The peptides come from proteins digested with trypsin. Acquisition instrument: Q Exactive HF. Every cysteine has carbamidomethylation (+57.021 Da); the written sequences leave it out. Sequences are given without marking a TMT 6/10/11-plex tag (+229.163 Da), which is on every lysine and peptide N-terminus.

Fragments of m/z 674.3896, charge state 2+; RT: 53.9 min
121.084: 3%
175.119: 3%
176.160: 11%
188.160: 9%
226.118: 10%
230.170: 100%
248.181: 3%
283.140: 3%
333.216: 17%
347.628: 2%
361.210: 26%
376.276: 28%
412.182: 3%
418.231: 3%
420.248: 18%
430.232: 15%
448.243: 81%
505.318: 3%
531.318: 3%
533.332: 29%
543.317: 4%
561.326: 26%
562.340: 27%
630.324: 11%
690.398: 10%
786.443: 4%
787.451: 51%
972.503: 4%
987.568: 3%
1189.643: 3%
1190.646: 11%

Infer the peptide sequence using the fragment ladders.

The precursor m/z of 674.3896 at charge 2+ translates to a neutral mass of 1346.765 Da.

y series | from C-terminus | start H2O + H+ (19.018):
y1 376.276: +357.258 = K(+229.16)
y2 505.318: +129.042 = E
y3 562.340: +57.022 = G
y4 690.398: +128.058 = Q
y5 787.451: +97.053 = P
y7 987.568: +200.117 = a gap, perhaps L/I + S, or T + V
Mass difference, last y ion to MH+: 360.20 = M with the terminal +229.16

b series, reading in from the N-terminus, initial value a proton (1.007):
b1 361.210: +360.203 = M with the terminal +229.16
b2 448.243: +87.033 = S
b3 561.326: +113.083 = L/I
b5 786.443: +225.117 = a gap, perhaps P + Q
b(n) 972.503: +186.060 = a gap, perhaps W, or A + D, or E + G
Mass difference, last b ion to MH+ minus H2O: 357.26 = K(+229.16)

We match the spectrum to MSLPQGEK, calculated mass 1346.763 Da. The ladders do not distinguish L from I.

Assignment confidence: confident
Assignments:
- whole tag, 230.170
- b2, 448.243
- y5, 787.451
- a3, 533.332
- y1, 376.276
- y3, 562.340
- b3, 561.326
- b1, 361.210
- a2, 420.248
- a1, 333.216
- b2-H2O, 430.232
- y4, 690.398
- internal-PQ, 226.118
- b3-H2O, 543.317
- b5, 786.443
- b7, 972.503
- internal-PQG, 283.140
- internal-PQGE, 412.182
- y7, 987.568
- y2, 505.318